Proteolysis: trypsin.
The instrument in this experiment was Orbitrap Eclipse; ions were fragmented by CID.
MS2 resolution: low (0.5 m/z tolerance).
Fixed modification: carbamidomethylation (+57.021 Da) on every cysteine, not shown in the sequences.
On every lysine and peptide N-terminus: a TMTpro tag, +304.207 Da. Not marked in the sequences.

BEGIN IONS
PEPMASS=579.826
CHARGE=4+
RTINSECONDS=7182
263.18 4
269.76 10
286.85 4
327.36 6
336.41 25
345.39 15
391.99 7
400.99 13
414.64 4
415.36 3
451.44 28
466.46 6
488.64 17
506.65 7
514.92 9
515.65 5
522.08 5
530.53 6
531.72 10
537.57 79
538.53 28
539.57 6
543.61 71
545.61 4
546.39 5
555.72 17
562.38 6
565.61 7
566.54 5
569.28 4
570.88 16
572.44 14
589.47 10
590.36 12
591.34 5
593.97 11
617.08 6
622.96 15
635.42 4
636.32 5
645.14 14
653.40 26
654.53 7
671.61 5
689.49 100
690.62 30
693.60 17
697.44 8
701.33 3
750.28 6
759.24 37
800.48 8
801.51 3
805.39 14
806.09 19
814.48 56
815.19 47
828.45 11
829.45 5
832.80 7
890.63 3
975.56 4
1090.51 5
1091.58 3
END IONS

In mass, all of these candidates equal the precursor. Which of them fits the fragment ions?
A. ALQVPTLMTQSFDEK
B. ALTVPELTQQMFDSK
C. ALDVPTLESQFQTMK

It's B: ALTVPELTQQMFDSK. Count of matched b and y ions: 4 for A, 15 for B and 4 for C.

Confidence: 0.99
Peak annotations: b(4) (689.49) | y(11)²⁺ (814.48) | b(11)²⁺ (759.24) | b(4)+i (690.62) | y(1) (451.44) | y(3) (653.40) | b(10)²⁺ (693.60) | b(4)²⁺ (345.39) | b(3)-H2O (572.44) | y(8)²⁺ (645.14) | y(4)²⁺ (400.99) | b(3) (590.36) | y(2)²⁺ (269.76) | b(7)²⁺ (514.92) | y(4) (800.48) | y(3)+i (654.53) | b(8)²⁺ (565.61) | y(3)²⁺ (327.36) | y(5)²⁺ (466.46) | a(3) (562.38) | b(3)+i (591.34) | y(3)-H2O (635.42) | y(4)+i (801.51) | y(9)²⁺ (701.33)